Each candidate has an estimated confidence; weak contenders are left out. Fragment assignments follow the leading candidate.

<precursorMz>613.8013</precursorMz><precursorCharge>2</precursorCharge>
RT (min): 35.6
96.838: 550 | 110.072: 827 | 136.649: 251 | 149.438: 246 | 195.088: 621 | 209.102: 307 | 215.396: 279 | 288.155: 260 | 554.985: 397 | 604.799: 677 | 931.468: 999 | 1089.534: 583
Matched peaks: 931.468 y_8; 1089.534 y_10; 195.088 b_2; 604.799 precursor-H2O²⁺; 110.072 Imm-H
Candidate: HGTPEQSAMIR, 90%
Modified residues: none
Mass error: +0.6 ppm
Matched intensity: 62%
Stretches of unproven order: P4-R11

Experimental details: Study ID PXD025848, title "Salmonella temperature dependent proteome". Sample source (organism): Salmonella enterica subsp. enterica serovar Typhimurium str. 14028S. Sample conditions: strain: 14028s (NCTC 12023); genotype: wild type; material: whole cell lysate; treatment: growth temperature 20 °C; medium: LB medium. The protease used was trypsin. Mass spectrometer used: Q Exactive.